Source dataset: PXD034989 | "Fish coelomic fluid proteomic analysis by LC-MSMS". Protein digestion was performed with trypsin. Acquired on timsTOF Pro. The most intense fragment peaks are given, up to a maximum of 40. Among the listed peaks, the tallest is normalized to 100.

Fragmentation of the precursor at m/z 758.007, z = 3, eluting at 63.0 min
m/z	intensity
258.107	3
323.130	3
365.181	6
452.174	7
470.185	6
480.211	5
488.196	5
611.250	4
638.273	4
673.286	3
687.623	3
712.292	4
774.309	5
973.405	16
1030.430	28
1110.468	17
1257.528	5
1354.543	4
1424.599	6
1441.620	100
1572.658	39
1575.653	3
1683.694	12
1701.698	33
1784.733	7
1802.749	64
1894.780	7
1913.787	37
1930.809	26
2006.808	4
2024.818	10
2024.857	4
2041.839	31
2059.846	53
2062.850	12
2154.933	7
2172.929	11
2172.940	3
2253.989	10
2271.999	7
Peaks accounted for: internal EQ 258.107, y3 365.181, y4 480.211, internal EQTE 488.196, y5 611.250, y6 774.309, y8 973.405, y17(2+) 1030.430, y9 1110.468, y10 1257.528, y12-NH3 1424.599, y12 1441.620, y13 1572.658, y14-H2O 1683.694, y14 1701.698, y15-H2O 1784.733, y15 1802.749, y16-NH3 1913.787, y16 1930.809, y17-H2O 2041.839, y17 2059.846, y18-H2O 2154.933, y18 2172.940, precursor 2271.999
Proposed peptide: VLEQTEMPSFHAQYMDSMK (prob. 0.99)
Chemical formula: C98H150N24O32S3 | Monoisotopic mass: 2271.0010 Da | Explained intensity: 84% | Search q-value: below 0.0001 | Observed mass: 2270.999 Da | Residues the ladder does not order: P8-S9, A12-Q13, S17-K19